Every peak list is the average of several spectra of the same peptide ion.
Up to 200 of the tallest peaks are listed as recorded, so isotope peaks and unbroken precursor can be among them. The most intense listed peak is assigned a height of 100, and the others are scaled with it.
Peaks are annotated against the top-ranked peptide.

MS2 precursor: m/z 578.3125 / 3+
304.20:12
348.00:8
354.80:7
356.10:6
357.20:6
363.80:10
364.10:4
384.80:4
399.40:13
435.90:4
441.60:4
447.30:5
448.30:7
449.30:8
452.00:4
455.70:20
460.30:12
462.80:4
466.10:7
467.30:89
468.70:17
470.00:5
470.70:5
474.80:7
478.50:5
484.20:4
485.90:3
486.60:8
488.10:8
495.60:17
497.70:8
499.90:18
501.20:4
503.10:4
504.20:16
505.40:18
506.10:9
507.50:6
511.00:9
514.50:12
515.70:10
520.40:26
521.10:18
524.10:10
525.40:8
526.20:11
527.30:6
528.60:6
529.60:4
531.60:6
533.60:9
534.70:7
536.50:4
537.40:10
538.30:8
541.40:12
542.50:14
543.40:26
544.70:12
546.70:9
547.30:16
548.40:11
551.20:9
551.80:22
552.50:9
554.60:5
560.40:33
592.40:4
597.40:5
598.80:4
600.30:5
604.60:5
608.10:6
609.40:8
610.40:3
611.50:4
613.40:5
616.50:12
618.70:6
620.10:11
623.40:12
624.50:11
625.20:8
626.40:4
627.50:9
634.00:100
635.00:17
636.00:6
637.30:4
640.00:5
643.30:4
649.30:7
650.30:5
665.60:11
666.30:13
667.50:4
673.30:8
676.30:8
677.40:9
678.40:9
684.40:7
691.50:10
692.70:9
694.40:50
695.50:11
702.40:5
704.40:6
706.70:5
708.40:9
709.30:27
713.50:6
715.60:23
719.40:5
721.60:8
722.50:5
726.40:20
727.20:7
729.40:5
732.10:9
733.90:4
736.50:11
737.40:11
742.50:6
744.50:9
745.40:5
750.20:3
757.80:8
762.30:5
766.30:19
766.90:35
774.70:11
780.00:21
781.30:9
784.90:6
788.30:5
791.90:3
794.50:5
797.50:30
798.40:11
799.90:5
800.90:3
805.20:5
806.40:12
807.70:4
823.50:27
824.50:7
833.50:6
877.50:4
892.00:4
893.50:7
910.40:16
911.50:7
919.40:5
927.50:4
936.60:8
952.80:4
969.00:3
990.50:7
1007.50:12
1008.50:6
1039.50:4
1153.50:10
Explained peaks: 304.20 -> y2 +ER, 467.30 -> y3 +Y, 694.40 -> y5 +NI, 823.50 -> y6 +E, 936.60 -> y7 +L, 468.70 -> y7^2, 1007.50 -> y8 +A, 726.40 -> b7, 363.80 -> b7^2, 797.50 -> b8 +A, 399.40 -> b8^2, 520.40 -> b10^2 +LE, 634.00 -> b12^2 +NI, 715.60 -> b13^2 +Y, 780.00 -> b14^2 +E, 449.30 -> y3-H2O, 677.40 -> y5-NH3, 806.40 -> y6-NH3, 609.40 -> b6-H2O, 708.40 -> b7-H2O, 695.50 -> y5 13C, 798.40 -> b8 13C, 824.50 -> y6 13C, 1008.50 -> y8 13C
Matches:
1) LAINNTVALENIYER (99%)
Bonds covered: 7 of 14; Protein match: Probable rRNA-processing protein ebp2 (ebp2, O13802); Protein positions: 92-106

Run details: The specimen is from Schizosaccharomyces pombe. The method of fragmentation was CID. MS2 resolution: low (0.5 m/z tolerance).